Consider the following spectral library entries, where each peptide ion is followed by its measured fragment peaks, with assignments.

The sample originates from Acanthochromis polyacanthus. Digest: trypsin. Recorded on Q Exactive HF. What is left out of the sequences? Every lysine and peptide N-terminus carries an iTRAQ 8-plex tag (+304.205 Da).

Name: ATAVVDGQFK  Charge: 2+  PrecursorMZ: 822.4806
201.183 | 100.0%
376.247 | 65.3% b1
219.194 | 64.3%
451.316 | 39.4% y1
647.403 | 36.3% b4
1339.753 | 34.3%
147.108 | 32.9%
143.100 | 30.9%
548.332 | 30.5% b3
783.465 | 28.9% y4
145.110 | 28.8%
305.210 | 27.1% tag ion
205.191 | 26.1%
861.497 | 22.8% b6
141.104 | 21.8%
477.294 | 20.7% b2
149.117 | 19.3%
223.201 | 17.9%
203.184 | 17.3%
746.469 | 14.8% b5
139.087 | 13.8%
598.382 | 12.3% y2
530.320 | 11.1% b3-H2O
141.093 | 10.8%
188.110 | 10.1%
221.195 | 10.1%
898.490 | 10.1% y5
459.281 | 9.8% b2-H2O
1268.705 | 9.6% y9
161.111 | 9.2%
212.651 | 6.8%
145.101 | 5.6%
997.556 | 5.1% y6
1046.576 | 5.1% b8
1193.645 | 4.9% b9
1322.759 | 4.4%
165.118 | 4.2%
1096.617 | 4.2% y7
621.425 | 4.1%
157.097 | 4.0%
Estimated probability: 99%

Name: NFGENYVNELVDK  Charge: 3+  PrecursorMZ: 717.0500
136.076 | 100.0% immonium Y
566.340 | 96.5% y2
201.183 | 90.9%
451.317 | 86.0% y1
219.194 | 71.7%
866.428 | 66.6% b5
665.412 | 59.2% y3
1029.492 | 58.2% b6
244.093 | 42.5% internal EN
419.253 | 36.8% b1
143.100 | 33.5%
305.211 | 31.7% tag ion
205.191 | 29.5%
145.110 | 29.0%
1128.557 | 27.4% b7
752.388 | 25.5% b4
147.108 | 25.0%
223.201 | 23.5%
226.082 | 22.3% internal EN-H2O
149.116 | 18.8%
515.249 | 18.7%
418.296 | 18.0%
139.087 | 17.3%
778.498 | 17.2% y4
161.111 | 16.9%
141.104 | 16.3%
175.119 | 15.3%
221.195 | 14.6%
1021.581 | 14.6% y6
548.373 | 13.9%
1001.500 | 13.7% a6
203.184 | 13.6%
623.343 | 13.4% b3
102.055 | 13.4% immonium E
216.098 | 11.3% internal EN-CO
357.177 | 11.2% internal NEL
343.160 | 10.1% internal VNE
165.118 | 9.7%
188.110 | 9.6%
214.118 | 9.4% internal VN
Estimated probability: 99%